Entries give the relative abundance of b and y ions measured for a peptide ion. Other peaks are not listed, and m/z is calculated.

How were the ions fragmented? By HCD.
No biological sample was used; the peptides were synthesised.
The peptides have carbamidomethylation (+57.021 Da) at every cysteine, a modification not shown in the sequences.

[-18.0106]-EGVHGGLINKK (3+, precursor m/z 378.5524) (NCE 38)
```
147.113 130 (y1+)
169.061 10 (b2+)
203.098 20 (b4++)
251.671 10 (y4++)
275.208 160 (y2+)
389.251 240 (y3+)
405.188 420 (b4+)
433.764 10 (y8++)
462.210 509 (b5+)
502.335 80 (y4+)
519.231 999 (b6+)
632.315 120 (b7+)
```

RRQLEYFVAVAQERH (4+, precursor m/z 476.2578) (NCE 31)
```
156.077 180 (y1+)
156.593 10 (y2++)
285.143 40 (y4++)
312.178 30 (y2+)
320.662 110 (y5++)
342.201 40 (b5++)
370.196 30 (y6++)
423.733 140 (b6++)
441.220 150 (y3+)
497.267 430 (b7++)
546.801 460 (b8++)
569.279 230 (y4+)
582.320 999 (b9++)
582.985 60 (b14+++)
631.854 240 (b10++)
640.316 370 (y5+)
667.372 70 (b11++)
739.385 80 (y6+)
795.923 10 (b13++)
810.422 50 (y7+)
```

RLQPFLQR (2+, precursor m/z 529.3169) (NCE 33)
```
175.119 999 (y1+)
398.251 400 (b3+)
642.372 400 (b5+)
660.383 599 (y5+)
755.456 599 (b6+)
788.441 200 (y6+)
883.515 400 (b7+)
901.525 400 (y7+)
```

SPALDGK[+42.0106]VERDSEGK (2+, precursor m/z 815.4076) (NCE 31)
```
147.113 60 (y1+)
185.092 350 (b2+)
204.134 500 (y2+)
256.129 939 (b3+)
369.213 230 (b4+)
420.209 290 (y4+)
484.240 460 (b5+)
535.236 50 (y5+)
573.791 270 (y10++)
605.807 40 (b11++)
631.305 120 (y11++)
687.847 450 (y12++)
691.337 190 (y6+)
711.367 100 (b7+)
723.365 330 (y13++)
742.355 50 (b14++)
771.892 509 (y14++)
810.436 60 (b8+)
820.380 230 (y7+)
919.448 380 (y8+)
1089.553 150 (y9+)
1095.579 50 (b10+)
1146.575 999 (y10+)
1210.606 260 (b11+)
1261.602 969 (y11+)
1374.686 330 (y12+)
1426.681 270 (b13+)
1445.723 290 (y13+)
1483.702 60 (b14+)
```

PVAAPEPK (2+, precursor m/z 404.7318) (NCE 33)
```
147.113 360 (y1+)
197.128 200 (b2+)
244.166 999 (y2+)
268.166 160 (b3+)
339.203 100 (b4+)
470.261 390 (y4+)
541.298 170 (y5+)
565.298 40 (b6+)
612.335 460 (y6+)
662.351 30 (b7+)
711.404 270 (y7+)
```

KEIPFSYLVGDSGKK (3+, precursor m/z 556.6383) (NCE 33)
```
147.113 70 (y1+)
210.134 40 (y4++)
258.145 40 (b2+)
275.208 80 (y2+)
296.158 60 (y6++)
332.229 80 (y3+)
345.693 240 (y7++)
351.695 40 (b6++)
371.229 220 (b3+)
402.235 90 (y8++)
419.261 380 (y4+)
433.226 20 (b7++)
468.282 80 (b4+)
483.766 30 (y9++)
489.768 20 (b8++)
527.282 20 (y10++)
534.288 120 (y5+)
591.310 999 (y6+)
615.350 100 (b5+)
649.343 110 (y12++)
690.378 739 (y7+)
702.382 290 (b6+)
705.885 20 (y13++)
803.462 210 (y8+)
865.445 420 (b7+)
966.525 40 (y9+)
978.529 150 (b8+)
1053.557 30 (y10+)
```